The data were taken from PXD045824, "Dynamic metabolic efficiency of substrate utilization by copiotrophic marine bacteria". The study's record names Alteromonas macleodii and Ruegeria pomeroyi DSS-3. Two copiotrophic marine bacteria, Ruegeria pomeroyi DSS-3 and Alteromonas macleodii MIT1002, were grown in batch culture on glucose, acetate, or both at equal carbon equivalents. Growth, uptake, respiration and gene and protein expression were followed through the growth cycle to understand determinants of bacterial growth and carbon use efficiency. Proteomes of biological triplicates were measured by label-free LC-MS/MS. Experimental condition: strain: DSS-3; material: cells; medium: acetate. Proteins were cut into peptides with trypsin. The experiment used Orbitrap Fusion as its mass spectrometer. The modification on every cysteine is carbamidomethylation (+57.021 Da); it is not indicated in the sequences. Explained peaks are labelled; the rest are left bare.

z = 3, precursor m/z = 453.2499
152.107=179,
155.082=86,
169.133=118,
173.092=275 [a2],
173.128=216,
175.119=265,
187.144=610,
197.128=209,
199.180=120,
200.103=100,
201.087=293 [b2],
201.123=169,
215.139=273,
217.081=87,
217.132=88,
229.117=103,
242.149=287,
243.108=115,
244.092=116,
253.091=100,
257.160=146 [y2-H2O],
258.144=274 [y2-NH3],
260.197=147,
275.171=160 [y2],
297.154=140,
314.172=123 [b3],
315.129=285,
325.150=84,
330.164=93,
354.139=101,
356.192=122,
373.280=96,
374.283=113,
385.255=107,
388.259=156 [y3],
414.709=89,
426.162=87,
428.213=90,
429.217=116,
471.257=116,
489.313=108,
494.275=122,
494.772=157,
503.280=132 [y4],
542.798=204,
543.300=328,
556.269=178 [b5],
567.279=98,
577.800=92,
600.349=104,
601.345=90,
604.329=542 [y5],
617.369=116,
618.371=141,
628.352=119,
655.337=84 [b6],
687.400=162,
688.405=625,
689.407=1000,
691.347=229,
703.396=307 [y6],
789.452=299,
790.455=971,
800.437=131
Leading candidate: AEIQNVVTDIQK (confidence 99%)
Modifications: none; Elemental formula: C58H100N16O21; Mass error: +2.2 ppm; Matched intensity: 21%; Organism: Ruegeria pomeroyi